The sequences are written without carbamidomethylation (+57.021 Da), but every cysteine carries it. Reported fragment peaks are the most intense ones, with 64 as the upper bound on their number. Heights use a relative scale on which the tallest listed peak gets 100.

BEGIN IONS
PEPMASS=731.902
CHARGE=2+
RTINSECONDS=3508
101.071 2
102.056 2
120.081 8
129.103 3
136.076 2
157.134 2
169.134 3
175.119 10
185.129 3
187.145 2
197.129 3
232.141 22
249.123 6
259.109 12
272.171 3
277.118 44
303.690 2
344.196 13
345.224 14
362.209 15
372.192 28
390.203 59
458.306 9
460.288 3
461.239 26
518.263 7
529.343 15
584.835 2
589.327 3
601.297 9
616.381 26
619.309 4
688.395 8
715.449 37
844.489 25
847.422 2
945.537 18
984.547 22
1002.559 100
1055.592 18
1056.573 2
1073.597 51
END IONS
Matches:
1. (+27.99)-FTLAGTEVSALLGR, 0.75
2. FT(+27.99)LAGTEVSALLGR, 0.10
Measured neutral mass: 1461.789 Da
Assignments for the first candidate:
imm(E) 102.056
imm(F) 120.081
int LA-CO 157.134
y1 175.119
int LA 185.129
y2 232.141
a2 249.123
b2-H2O 259.109
b2 277.118
y3 345.224
a3 362.209
b3-H2O 372.192
b3 390.203
y4 458.306
b4 461.239
b5 518.263
y5 529.343
y12-H2O^2 584.835
b6-H2O 601.297
y6 616.381
b6 619.309
y7 715.449
y8 844.489
b8 847.422
y9 945.537
y10-H2O 984.547
y10 1002.559
y11-H2O 1055.592
y11-NH3 1056.573
y11 1073.597

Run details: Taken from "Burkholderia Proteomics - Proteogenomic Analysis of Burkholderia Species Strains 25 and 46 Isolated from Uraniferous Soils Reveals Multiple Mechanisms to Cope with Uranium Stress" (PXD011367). Source organism: Burkholderia sp. H5.7(2011). Sample details: strain: SRS-46; genome: SAMN08567954; material: cells; treatment: untreated (no uranium); dose: 0 µM uranium; time: 1 day; medium: 4 M medium with 0.04% yeast extract. Protein digestion was performed with trypsin. Analysis was carried out on Q Exactive.